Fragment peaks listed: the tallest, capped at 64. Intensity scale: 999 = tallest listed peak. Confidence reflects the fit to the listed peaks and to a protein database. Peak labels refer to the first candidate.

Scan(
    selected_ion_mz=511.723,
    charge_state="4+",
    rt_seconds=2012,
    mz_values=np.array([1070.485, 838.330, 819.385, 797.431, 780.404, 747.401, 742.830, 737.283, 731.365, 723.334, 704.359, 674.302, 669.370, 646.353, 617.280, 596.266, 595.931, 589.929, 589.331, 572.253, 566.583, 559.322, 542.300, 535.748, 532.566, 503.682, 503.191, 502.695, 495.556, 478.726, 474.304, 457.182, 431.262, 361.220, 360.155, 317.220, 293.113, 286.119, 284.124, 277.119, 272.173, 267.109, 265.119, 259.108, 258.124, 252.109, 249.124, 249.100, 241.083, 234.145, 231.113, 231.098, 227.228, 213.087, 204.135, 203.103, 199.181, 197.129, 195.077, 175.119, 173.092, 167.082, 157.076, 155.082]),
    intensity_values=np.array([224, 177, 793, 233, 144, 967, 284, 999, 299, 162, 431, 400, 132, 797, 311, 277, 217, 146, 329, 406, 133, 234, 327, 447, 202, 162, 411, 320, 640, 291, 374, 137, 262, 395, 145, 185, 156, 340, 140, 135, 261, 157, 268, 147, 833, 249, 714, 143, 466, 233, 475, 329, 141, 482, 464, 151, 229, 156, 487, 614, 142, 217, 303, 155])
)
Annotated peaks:
175.119,y1 +R
361.220,y3 +SV
474.304,y4 +L
589.331,y5 +D
704.359,y6 +D
819.385,y7 +D
478.726,y8 2+ +H
1070.485,y10 +GG
535.748,y10 2+
617.280,y11 2+ +Y
674.302,y12 2+ +N
742.830,y13 2+ +H
495.556,y13 3+
572.253,y15 3+ +TE
595.931,y16 3+ +A
241.083,b2-H2O
231.098,a2
252.109,internal GGH
596.266,y16 3+ isotope
Proposed peptides:
1. EEATEHNYGGHDDDLSVR	0.99
Modified residues: none | Theoretical neutral mass: 2042.8566 Da | Cleavages seen: 13 of 17 | Taxon: Danio rerio | Observed mass: 2042.863 Da
Probably mixed in: EFTSQNLGK (2+), giving y2 204.135, b2 277.119, y3 317.220, y4 431.262, y5 559.322, y6 646.353, y7 747.401

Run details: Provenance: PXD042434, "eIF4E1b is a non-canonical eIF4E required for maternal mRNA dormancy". Species sampled: Danio rerio. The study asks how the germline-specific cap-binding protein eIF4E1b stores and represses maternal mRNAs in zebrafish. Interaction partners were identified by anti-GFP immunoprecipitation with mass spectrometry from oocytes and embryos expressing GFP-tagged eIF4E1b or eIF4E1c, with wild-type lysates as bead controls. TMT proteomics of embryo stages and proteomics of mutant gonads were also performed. Anti-GFP agarose immunoprecipitation from oocyte or embryo lysates, on-bead tryptic digestion; nanoLC (PepMap C18, 120 min gradient) on Orbitrap Exploris 480 or Orbitrap Eclipse with FAIMS, data-dependent acquisition. Enzyme used for proteolysis: trypsin. Fragmentation technique: HCD.